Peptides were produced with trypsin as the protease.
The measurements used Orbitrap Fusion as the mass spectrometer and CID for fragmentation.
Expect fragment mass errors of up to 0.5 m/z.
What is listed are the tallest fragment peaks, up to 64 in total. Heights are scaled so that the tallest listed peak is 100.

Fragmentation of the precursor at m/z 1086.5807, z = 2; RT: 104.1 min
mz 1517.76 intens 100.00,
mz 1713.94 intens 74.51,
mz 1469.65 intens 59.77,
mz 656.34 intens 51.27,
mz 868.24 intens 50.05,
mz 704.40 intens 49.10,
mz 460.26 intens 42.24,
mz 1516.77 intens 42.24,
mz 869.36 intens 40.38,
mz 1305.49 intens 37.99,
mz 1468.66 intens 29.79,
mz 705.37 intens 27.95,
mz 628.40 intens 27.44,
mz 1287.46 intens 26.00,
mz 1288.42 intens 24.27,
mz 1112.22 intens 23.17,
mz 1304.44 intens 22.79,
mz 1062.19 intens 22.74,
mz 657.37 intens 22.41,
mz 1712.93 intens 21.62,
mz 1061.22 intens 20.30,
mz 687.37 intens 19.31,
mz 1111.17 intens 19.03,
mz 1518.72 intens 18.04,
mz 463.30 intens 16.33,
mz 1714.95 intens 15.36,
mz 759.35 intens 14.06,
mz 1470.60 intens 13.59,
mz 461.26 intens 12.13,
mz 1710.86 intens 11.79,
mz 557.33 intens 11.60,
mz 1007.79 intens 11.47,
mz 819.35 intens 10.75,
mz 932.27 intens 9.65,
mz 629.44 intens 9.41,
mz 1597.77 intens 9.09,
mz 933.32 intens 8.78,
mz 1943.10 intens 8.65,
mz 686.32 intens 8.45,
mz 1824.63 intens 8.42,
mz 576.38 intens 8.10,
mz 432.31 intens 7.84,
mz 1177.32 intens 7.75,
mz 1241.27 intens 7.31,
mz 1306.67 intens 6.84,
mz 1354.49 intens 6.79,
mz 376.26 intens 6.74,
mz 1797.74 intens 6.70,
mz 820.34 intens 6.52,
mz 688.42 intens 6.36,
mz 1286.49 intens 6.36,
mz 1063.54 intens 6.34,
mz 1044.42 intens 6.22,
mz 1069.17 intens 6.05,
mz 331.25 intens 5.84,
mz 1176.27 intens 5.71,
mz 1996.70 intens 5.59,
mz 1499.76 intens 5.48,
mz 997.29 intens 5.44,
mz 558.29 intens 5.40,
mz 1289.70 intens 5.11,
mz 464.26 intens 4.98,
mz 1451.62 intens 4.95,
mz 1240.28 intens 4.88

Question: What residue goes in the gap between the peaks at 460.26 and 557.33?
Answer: The spacing of 97.07 matches proline (P), whose residue mass is 97.05.

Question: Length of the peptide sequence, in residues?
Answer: Residues: 15.

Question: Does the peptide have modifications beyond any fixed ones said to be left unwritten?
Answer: Affirmative: a TMT 6/10/11-plex tag on the N-terminus and a TMT 6/10/11-plex tag on K15.

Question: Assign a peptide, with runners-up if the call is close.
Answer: [+229.1629]-TEPVPDQDELDQLSK[+229.1629] (almost certain)

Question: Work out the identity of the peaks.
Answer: 376.26 (y1 +K[+229.1629]), 463.30 (y2 +S), 576.38 (y3 +L), 704.40 (y4 +Q), 819.35 (y5 +D), 1516.77 (y11), 759.35 (y11 2+), 1712.93 (y13 +PV), 331.25 (b1 +[+229.1629]-T), 460.26 (b2 +E), 557.33 (b3 +P), 656.34 (b4 +V), 868.24 (b6 +PD), 1468.66 (b11), 686.32 (y4-H2O), 687.37 (y4-NH3), 1044.42 (y7-NH3), 1286.49 (y9-H2O), 1499.76 (y11-NH3), 1597.77 (y12-H2O), 1451.62 (b11-NH3), 432.31 (a2), 628.40 (a4), 461.26 (b2 iso1), 464.26 (y2 iso1), 657.37 (b4 iso1), 688.42 (y4-NH3 iso1), 705.37 (y4 iso1), 820.34 (y5 iso1)

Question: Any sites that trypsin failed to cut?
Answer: No missed cleavages.

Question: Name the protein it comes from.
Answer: Carboxypeptidase A1 (CPA1, P15085), residues 320 to 334.